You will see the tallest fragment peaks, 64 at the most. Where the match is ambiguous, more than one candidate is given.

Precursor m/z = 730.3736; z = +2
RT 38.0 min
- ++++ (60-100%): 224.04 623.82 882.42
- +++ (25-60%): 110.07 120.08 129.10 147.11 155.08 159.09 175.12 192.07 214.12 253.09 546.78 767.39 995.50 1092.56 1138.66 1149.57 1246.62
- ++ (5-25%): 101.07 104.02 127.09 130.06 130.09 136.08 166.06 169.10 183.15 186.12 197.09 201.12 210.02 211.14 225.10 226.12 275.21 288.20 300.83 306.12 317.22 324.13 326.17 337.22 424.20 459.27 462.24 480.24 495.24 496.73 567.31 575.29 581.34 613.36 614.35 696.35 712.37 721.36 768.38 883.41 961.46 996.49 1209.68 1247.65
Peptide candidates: {"VNPGPLDAESYGIK": 0.99}
Chemical formula: C65H102N16O22
Bonds covered: 10 of 13
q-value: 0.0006
Observed mass: 1458.733 Da
Order taken from the database: V1-N2, S10-Y11, G12-I13
Fragment assignments:
* 147.11 = y1
* 317.22 = y3
* 567.31 = y5
* 696.35 = y6
* 767.39 = y7
* 882.42 = y8
* 995.50 = y9
* 1092.56 = y10
* 546.78 = y10²⁺
* 1149.57 = y11
* 575.29 = y11²⁺
* 1246.62 = y12
* 623.82 = y12²⁺
* 214.12 = b2
* 129.10 = y1-H2O
* 130.09 = y1-NH3
* 197.09 = b2-NH3
* 186.12 = a2
* 721.36 = p-H2O²⁺
* 127.09 = int(PG-CO)
* 155.08 = int(PG)
* 183.15 = int(PL-CO)
* 211.14 = int(PL)
* 326.17 = int(PLD)
* 136.08 = Y immonium

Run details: The proteins underwent trypsin digestion. Source instrument: Q Exactive HF.